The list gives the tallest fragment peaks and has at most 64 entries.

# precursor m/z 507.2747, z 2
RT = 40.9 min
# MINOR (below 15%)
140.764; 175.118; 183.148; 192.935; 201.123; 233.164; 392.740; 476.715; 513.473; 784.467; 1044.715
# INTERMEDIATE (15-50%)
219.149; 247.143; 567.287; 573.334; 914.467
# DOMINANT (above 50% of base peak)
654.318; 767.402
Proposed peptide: VFLSGSFTR
Est. probability: 99%
Modified residues: none
Molecular formula: C47H72N12O13
Calculated mass: 1012.5342 Da
Explained intensity: 87%
Backbone bonds with an ion: 5 of 8
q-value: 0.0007
Observed mass: 1012.535 Da
Peak labels:
175.118 → y_1
201.123 → internal LS
219.149 → a_2
247.143 → b_2
567.287 → y_5
654.318 → y_6
767.402 → y_7
914.467 → y_8

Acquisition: The sample was taken from Arabidopsis thaliana. Digest: trypsin.